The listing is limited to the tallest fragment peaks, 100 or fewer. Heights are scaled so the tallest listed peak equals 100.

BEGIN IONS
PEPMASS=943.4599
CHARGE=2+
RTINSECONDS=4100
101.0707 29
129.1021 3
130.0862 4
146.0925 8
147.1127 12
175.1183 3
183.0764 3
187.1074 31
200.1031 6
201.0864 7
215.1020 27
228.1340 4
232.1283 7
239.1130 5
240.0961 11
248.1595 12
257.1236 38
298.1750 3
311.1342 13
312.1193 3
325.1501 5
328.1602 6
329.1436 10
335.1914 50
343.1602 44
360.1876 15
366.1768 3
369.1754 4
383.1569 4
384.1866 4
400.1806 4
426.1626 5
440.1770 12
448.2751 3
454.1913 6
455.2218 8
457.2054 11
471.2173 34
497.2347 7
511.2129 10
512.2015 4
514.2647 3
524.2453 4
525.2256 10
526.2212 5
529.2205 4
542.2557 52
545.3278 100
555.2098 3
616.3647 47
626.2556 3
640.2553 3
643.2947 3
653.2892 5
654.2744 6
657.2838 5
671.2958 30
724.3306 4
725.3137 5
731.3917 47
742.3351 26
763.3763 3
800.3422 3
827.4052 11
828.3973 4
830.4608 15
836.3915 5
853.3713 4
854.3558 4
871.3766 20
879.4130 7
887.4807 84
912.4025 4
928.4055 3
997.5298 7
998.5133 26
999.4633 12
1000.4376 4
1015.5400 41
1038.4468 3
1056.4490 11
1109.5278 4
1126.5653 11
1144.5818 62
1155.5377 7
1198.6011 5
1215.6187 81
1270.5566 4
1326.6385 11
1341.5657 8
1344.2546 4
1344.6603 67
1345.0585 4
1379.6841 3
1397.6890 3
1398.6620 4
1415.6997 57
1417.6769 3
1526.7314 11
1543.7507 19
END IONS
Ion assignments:
imm. Q 101.0707
y1-H2O 129.1021
y1-NH3 130.0862
y1 147.1127
int AE-H2O 183.0764
a2 187.1074
int QA 200.1031
int AE 201.0864
b2 215.1020
int VQ 228.1340
y2 248.1595
int QQ 257.1236
int PIS 298.1750
int QAE-H2O 311.1342
b3-H2O 325.1501
int QQA 328.1602
int QAE 329.1436
y3 335.1914
b3 343.1602
int QAEA 400.1806
y4 448.2751
b4-NH3 454.1913
int QQAE 457.2054
b4 471.2173
b5-H2O 524.2453
b5-NH3 525.2256
b5 542.2557
y5 545.3278
y6 616.3647
b6-H2O 653.2892
b6-NH3 654.2744
b6 671.2958
b7-H2O 724.3306
b7-NH3 725.3137
y7 731.3917
b7 742.3351
y15-H2O++ 763.3763
y16-H2O++ 827.4052
y8 830.4608
b8-H2O 853.3713
b8-NH3 854.3558
b8 871.3766
y9 887.4807
y10-H2O 997.5298
y10-NH3 998.5133
y10 1015.5400
b10-H2O 1038.4468
b10 1056.4490
y11-H2O 1126.5653
y11 1144.5818
y12-NH3 1198.6011
y12 1215.6187
b12 1270.5566
y13-H2O 1326.6385
y13 1344.6603
y14-H2O 1397.6890
y14-NH3 1398.6620
y14 1415.6997
y15-NH3 1526.7314
y15 1543.7507
Candidates, best first:
1) DVQQAEAEQGVDAPISTK, 0.99
PTMs: none
Molecular formula: C78H128N22O32
Calculated monoisotopic mass: 1884.9065 Da
Explained intensity: 85%
Bonds covered: 16 of 17
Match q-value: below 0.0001
Precursor neutral mass: 1884.905 Da

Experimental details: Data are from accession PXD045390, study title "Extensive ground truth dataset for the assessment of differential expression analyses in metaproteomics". The protease used was trypsin. The fragmentation method was HCD, and the measurements were made on Orbitrap Exploris 480.